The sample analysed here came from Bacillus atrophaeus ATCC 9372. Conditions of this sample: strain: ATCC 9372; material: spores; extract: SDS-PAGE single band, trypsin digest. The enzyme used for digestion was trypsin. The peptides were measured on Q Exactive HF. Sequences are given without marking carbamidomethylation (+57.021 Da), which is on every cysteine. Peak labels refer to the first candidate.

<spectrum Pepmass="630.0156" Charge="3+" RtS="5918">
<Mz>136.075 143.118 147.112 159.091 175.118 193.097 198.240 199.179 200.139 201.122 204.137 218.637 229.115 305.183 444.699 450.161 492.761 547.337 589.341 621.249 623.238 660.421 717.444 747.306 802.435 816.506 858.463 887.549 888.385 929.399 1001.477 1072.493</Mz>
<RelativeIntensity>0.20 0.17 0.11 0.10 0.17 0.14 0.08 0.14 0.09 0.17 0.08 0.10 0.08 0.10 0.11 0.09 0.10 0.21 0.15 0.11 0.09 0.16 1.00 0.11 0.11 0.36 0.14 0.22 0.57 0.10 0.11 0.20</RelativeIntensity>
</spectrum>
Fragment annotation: 147.112 is y1, 200.139 is y3-NH3^2, 444.699 is b8^2, 547.337 is y4, 660.421 is y5, 717.444 is y6, 816.506 is y7, 858.463 is y15^2, 887.549 is y8, 888.385 is b8, 1001.477 is b9
Interpretation: ATKEDDIDLAVGIMLRK [very likely, 90%]
Modifications: none
Matched intensity: 54%
Bond coverage: 8 of 16
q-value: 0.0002
Precursor neutral mass: 1887.025 Da
Stretches of unproven order: A1-T2, K3-D8, M14-R16